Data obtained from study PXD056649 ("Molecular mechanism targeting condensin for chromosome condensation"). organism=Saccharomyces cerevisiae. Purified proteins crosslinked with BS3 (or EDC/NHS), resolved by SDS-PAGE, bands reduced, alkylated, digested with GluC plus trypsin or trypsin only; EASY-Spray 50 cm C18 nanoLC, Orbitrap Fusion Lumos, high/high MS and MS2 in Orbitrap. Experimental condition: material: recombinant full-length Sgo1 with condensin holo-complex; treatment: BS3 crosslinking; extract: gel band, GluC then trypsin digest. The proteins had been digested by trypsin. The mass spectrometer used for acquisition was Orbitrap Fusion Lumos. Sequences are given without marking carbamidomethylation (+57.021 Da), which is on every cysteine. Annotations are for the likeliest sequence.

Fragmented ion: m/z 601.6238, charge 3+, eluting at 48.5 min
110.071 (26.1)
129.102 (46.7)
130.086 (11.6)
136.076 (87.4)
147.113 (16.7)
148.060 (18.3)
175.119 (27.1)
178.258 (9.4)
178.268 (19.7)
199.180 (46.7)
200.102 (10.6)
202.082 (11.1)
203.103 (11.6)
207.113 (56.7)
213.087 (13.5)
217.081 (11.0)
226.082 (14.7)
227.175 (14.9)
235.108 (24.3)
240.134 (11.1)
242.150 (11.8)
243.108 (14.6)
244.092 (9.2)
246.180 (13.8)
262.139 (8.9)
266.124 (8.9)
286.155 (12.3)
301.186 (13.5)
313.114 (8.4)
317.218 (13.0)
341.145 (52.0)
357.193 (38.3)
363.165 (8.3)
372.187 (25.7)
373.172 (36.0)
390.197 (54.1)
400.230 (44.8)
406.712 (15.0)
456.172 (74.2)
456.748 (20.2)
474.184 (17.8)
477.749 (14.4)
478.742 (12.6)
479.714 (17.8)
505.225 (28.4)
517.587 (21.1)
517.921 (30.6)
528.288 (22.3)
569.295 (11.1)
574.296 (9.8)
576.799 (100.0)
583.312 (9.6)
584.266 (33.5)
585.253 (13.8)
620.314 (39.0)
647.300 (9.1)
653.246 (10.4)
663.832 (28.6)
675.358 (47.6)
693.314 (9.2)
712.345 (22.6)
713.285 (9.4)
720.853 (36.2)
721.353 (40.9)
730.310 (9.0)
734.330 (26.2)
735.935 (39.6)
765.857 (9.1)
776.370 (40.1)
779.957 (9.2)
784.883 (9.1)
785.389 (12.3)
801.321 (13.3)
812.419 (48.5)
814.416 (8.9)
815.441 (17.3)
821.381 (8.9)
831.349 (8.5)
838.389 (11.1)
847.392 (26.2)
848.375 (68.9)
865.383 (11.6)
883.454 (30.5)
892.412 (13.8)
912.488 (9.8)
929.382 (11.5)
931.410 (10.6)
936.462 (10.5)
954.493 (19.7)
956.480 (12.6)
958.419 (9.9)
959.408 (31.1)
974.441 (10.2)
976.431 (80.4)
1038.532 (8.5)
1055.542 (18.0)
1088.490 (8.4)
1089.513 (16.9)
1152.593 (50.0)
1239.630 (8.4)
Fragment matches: 175.119 y1, 400.230 y3, 528.288 y4, 675.358 y5, 812.419 y6, 406.712 y6(2+), 883.454 y7, 954.493 y8, 477.749 y8(2+), 1055.542 y9, 1152.593 y10, 576.799 y10(2+), 1239.630 y11, 620.314 y11(2+), 663.832 y12(2+), 720.853 y13(2+), 784.883 y14(2+), 235.108 b2, 363.165 b3, 286.155 y2-NH3, 712.345 y13-NH3(2+), 776.370 y14-NH3(2+), 730.310 b7-H2O, 693.314 b13-H2O(2+), 207.113 a2, 373.172 int(SSPT), 110.071 Imm-H, 136.076 Imm-Y, 721.353 y13(2+) iso1, 785.389 y14(2+) iso1
Call: YAQNSSPTAAHFQPQR
Confidence: 99%
Other candidates: -
Modifications: none | Calculated mass: 1801.8496 Da | Precursor error: -0.0 ppm | Backbone bonds with an ion: 13 of 15 | Source protein: Serine/threonine-protein kinase CLA4 (CLA4, P48562) | Taxon: Saccharomyces cerevisiae